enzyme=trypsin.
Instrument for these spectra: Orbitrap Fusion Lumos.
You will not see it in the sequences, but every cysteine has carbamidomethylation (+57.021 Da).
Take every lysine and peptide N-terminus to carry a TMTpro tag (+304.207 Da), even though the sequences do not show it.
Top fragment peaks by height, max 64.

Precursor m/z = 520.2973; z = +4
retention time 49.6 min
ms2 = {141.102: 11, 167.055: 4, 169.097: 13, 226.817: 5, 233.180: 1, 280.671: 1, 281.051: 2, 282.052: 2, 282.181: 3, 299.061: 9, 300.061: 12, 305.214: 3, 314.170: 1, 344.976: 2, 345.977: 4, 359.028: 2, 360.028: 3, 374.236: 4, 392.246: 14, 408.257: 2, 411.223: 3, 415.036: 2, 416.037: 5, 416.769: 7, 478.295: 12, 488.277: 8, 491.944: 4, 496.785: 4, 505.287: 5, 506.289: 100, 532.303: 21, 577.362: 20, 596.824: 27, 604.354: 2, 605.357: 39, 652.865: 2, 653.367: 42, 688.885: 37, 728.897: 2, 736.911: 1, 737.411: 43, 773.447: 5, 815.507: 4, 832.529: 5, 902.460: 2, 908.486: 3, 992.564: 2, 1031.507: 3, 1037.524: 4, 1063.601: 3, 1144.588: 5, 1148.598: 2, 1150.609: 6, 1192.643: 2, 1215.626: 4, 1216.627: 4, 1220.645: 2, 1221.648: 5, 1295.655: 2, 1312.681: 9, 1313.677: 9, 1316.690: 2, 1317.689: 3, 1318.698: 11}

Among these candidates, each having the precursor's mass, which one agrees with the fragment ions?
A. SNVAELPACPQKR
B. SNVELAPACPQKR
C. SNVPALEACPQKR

C
Matching the b and y ions to the spectrum gives 11 for A, 11 for B and 16 for C.

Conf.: 99%
Interpreted peaks:
506.29 b2
737.41 y10^2+
653.37 y8^2+
605.36 b3
688.89 y9^2+
596.82 y7^2+
532.30 y6^2+
577.36 a3
392.25 b1
169.10 int. PA
478.30 a2
141.10 int. PA-28
488.28 b2-18
416.77 y4^2+
773.45 b5
832.53 y4
496.79 y5^2+
815.51 y4-17
491.94 y10^3+
282.18 int. PAL
305.21 tag ion
411.22 int. PALE
1063.60 y6
1192.64 y7
992.56 y5
728.90 y10-17^2+
408.26 y4-17^2+
314.17 int. ALE